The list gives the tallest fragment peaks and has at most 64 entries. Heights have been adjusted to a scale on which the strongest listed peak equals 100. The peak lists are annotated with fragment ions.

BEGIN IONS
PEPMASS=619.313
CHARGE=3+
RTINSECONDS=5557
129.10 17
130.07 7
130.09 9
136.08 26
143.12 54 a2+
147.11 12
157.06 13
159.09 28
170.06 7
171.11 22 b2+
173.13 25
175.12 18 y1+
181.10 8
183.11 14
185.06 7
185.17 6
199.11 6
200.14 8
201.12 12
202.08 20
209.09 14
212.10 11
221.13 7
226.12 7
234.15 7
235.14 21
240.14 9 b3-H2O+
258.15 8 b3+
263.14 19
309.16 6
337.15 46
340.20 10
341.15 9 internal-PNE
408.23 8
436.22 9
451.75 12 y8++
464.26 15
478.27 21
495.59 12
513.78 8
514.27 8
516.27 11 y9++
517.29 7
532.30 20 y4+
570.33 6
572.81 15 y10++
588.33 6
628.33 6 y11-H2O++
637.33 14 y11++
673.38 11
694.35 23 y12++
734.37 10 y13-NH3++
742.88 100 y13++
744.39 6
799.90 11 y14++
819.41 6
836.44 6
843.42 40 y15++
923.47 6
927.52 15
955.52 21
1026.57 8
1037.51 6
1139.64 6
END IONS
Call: GLSNPNELQ[Deamidated]AAIDSNRR
Confidence: 98%
Other candidates: none close
Monoisotopic mass: 1854.9184 Da
Matched intensity: 40%
Cleavages seen: 10 of 16
Species: Homo sapiens
Order not shown by the fragments: G1-L2, A10-D13, S14-R16

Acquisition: Proteolysis was carried out with trypsin. Which instrument and fragmentation? Q Exactive HF and HCD.